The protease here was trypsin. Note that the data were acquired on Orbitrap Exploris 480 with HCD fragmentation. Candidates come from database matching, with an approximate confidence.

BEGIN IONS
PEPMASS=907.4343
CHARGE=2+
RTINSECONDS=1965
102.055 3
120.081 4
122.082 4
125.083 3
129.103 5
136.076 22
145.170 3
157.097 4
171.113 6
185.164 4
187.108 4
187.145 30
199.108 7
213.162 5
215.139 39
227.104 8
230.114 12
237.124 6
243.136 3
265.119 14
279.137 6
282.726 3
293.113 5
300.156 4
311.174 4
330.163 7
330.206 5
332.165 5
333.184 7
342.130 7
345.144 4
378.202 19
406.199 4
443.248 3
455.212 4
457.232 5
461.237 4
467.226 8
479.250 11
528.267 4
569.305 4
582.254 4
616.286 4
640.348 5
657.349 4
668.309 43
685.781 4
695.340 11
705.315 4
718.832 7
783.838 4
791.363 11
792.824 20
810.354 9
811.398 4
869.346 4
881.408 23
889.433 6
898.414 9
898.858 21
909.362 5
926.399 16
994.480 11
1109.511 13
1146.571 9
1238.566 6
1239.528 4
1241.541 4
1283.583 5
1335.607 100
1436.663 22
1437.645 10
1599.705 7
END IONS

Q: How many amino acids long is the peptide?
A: Residue count: 15.

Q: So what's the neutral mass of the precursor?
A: 1812.854 Da, calculated as (m/z − 1.00728) × 2.

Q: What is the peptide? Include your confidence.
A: TLYTPEDIADLDYER
Match probability: 0.99
Not ruled out: -

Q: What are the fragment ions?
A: imm E = 102.055 | imm Y = 136.076 | internal TP-CO = 171.113 | a2 = 187.145 | internal TP = 199.108 | b2 = 215.139 | internal PE = 227.104 | internal YT-CO = 237.124 | internal YT = 265.119 | internal YE = 293.113 | internal DIA = 300.156 | internal PED = 342.130 | b3 = 378.202 | internal PEDI = 455.212 | b4-H2O = 461.237 | y3 = 467.226 | b4 = 479.250 | y4 = 582.254 | y11 2+ = 668.309 | y5 = 695.340 | y12 2+ = 718.832 | y13-H2O 2+ = 791.363 | y6 = 810.354 | y7 = 881.408 | parent-H2O 2+ = 898.414 | y8 = 994.480 | y9 = 1109.511 | y10 = 1238.566 | y11 = 1335.607 | y12 = 1436.663 | y13 = 1599.705

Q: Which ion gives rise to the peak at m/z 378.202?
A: Peak at m/z 378.202, assigned b3: the first 3 residues (TLY), charge 1+.

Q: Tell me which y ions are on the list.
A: y3, y4, y5, y6, y7, y8, y9, y10, y11, y12 and y13.

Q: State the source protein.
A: methylmalonyl-CoA mutase (SAMN02745218_00349, A0A1M4TY95, Desulfofundulus australicus), residues 45 to 59; number of other genes with the same peptide: 1.